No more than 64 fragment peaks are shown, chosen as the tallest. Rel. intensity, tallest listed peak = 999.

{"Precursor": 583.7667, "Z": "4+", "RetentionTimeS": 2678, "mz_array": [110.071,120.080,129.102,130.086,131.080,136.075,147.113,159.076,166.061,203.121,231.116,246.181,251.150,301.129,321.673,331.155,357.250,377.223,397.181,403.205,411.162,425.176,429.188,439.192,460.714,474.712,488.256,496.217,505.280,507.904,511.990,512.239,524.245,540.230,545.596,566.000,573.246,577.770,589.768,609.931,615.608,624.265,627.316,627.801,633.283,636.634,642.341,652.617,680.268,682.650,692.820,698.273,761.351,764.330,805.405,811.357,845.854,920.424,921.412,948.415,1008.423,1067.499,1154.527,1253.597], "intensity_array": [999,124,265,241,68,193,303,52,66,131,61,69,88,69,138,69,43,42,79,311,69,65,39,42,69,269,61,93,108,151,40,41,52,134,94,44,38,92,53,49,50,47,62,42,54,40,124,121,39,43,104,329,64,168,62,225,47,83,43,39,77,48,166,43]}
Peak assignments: 147.113 [y1], 246.181 [y2], 377.223 [y3], 505.280 [y4], 642.341 [y5], 321.673 [y5++], 805.405 [y6], 403.205 [y6++], 920.424 [y7], 460.714 [y7++], 1067.499 [y8], 1154.527 [y9], 577.770 [y9++], 1253.597 [y10], 692.820 [y11++], 761.351 [y12++], 507.904 [y12+++], 545.596 [y13+++], 636.634 [y16+++], 511.990 [y17++++], 159.076 [b2], 425.176 [b4], 496.217 [b5], 698.273 [b7], 811.357 [b8], 948.415 [b9], 474.712 [b9++], 540.230 [b10++], 589.768 [b11++], 633.283 [b12++], 764.330 [b14++], 845.854 [b15++], 609.931 [b16+++], 652.617 [b17+++], 129.102 [y1-H2O], 130.086 [y1-NH3], 488.256 [y4-NH3], 680.268 [b7-H2O], 397.181 [b8-H2O++], 131.080 [a2], 203.121 [MV-CO internal], 231.116 [MV internal], 251.150 [IH internal], 301.129 [YH internal], 411.162 [HASD internal], 429.188 [YHQ internal], 110.071 [imm H], 120.080 [imm F], 136.075 [imm Y], 512.239 [y17++++ M+1]
What it could be:
1. ASEHASDIHMVSFDYHQMVK [almost certain]
Molecular formula: C101H150N28O32S2; Share of listed intensity explained: 90%; Backbone bonds with an ion: 17 of 19; Protein's organism: Mus musculus

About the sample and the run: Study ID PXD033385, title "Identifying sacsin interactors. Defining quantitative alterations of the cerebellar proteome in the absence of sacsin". Organisms in this study: Homo sapiens and Mus musculus. Enzymatic digestion was performed using trypsin. Which fragmentation method? HCD.